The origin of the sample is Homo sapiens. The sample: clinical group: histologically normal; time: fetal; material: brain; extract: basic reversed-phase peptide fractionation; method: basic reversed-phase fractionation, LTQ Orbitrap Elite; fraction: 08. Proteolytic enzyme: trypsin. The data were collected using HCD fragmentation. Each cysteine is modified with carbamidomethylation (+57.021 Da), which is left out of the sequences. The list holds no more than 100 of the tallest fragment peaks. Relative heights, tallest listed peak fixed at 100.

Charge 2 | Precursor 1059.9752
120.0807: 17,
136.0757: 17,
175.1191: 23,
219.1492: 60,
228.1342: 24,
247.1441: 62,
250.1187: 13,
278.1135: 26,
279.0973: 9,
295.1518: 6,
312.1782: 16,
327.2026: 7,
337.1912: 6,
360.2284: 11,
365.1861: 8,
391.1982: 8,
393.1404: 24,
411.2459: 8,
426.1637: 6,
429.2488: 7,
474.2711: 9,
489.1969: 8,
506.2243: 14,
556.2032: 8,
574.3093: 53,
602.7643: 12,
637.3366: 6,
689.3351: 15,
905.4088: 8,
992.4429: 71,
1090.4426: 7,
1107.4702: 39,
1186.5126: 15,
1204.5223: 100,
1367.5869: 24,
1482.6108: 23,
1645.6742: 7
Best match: FVINYDYPN[Deamidated]SSEDYVHR [99%]
Calculated monoisotopic mass: 2117.9330 Da | Precursor error: +1.3 ppm | Matched intensity: 95% | Bonds covered: 14 of 16 | Protein match: Probable ATP-dependent RNA helicase DDX17 (DDX17, Q92841) | Position in protein: 489-505 | Protein's organism: Homo sapiens | Observed mass: 2117.936 Da
Peak identities:
175.1191 y1+
312.1782 y2+
411.2459 y3+
574.3093 y4+
689.3351 y5+
905.4088 y7+
992.4429 y8+
1107.4702 y9+
1204.5223 y10+
602.7643 y10++
1367.5869 y11+
1482.6108 y12+
1645.6742 y13+
247.1441 b2+
360.2284 b3+
474.2711 b4+
637.3366 b5+
295.1518 y2-NH3+
1090.4426 y9-NH3+
1186.5126 y10-H2O+
219.1492 a2+
228.1342 IN internal
250.1187 NY-CO internal
278.1135 NY internal
279.0973 YD internal
327.2026 VIN internal
391.1982 INY internal
393.1404 NYD internal
506.2243 INYD internal
556.2032 NYDY internal
120.0807 Imm-F
136.0757 Imm-Y